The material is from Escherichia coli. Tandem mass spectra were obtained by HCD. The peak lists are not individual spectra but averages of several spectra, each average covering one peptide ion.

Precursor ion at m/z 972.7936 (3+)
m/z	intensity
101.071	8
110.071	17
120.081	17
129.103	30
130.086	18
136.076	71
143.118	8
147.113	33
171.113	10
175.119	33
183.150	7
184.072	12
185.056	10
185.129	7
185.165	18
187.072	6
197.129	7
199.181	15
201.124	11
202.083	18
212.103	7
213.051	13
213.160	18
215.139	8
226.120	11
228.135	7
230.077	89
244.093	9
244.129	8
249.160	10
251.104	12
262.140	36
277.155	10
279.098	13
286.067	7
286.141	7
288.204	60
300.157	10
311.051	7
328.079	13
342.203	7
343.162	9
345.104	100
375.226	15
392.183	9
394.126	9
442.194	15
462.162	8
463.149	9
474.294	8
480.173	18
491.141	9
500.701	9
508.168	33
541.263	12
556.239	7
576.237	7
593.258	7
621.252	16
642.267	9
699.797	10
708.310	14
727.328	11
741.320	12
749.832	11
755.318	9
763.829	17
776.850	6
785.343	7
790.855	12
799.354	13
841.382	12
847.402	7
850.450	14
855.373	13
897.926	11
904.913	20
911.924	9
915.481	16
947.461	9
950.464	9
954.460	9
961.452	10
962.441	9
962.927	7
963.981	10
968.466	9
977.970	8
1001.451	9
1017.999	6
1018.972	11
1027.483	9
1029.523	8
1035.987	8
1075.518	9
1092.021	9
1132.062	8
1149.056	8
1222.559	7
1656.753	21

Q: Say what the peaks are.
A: 147.113 is y(1) +K; 262.140 is y(2) +D; 375.226 is y(3) +I; 474.294 is y(4) +V; 915.481 is y(8); 1029.523 is y(9) +N; 1092.021 is y(19)^2+; 230.077 is b(2) +ND; 345.104 is b(3) +D; 508.168 is b(4) +Y; 621.252 is b(5) +L; 129.103 is y(1)-H2O; 130.086 is y(1)-NH3; 244.129 is y(2)-H2O; 213.051 is b(2)-NH3; 328.079 is b(3)-NH3; 491.141 is b(4)-NH3; 202.083 is a(2); 480.173 is a(4); 593.258 is a(5); 342.203 is EVI internal; 343.162 is NEV internal; 392.183 is DYL internal; 394.126 is DDY internal; 442.194 is PTNE internal; 541.263 is PTNEV internal; 101.071 is imm(Q); 136.076 is imm(Y)

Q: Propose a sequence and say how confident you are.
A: {"NDDYLILDAVNNQVYVNPTNEVIDK + a potassium ion in place of a proton (+37.956 Da) (site open)": "high, 99%"}

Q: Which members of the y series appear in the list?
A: y1, y2, y3, y4, y8, y9 and y19.

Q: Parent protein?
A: Phosphoenolpyruvate-protein phosphotransferase (ptsI, P08839), residues 214 to 238.

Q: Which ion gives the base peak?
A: The peak at m/z 345.104 comes from b(3), that is, the first 3 residues (NDD), charge 1+.